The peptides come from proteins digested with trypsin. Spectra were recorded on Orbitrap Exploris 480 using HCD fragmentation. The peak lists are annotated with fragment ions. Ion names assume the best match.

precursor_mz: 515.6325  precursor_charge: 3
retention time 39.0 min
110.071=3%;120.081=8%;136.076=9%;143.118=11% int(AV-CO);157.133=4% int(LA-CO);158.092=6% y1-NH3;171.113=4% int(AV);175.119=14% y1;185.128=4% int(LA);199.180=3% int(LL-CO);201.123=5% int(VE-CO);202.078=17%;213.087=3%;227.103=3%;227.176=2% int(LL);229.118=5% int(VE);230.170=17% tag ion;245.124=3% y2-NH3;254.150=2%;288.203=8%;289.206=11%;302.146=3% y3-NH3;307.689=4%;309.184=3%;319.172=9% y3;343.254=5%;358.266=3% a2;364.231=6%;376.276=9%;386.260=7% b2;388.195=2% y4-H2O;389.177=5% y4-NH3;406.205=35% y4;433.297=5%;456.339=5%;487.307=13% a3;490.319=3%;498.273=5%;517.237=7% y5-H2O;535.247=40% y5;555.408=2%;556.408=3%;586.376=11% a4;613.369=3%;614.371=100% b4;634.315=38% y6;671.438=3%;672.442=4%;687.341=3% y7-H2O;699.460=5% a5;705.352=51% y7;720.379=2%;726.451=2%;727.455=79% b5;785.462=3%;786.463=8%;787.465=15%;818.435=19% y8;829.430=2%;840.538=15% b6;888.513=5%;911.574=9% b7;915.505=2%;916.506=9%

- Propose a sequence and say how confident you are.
  * [+229.1629]-GVEVLLAVESGSR	99%

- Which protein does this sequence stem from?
  Nucleotidyltransferase domain-containing protein (EG352_21500, A0AAD1DWR8, Chryseobacterium indologenes), residues 17 to 29.

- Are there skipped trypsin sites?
  There are none.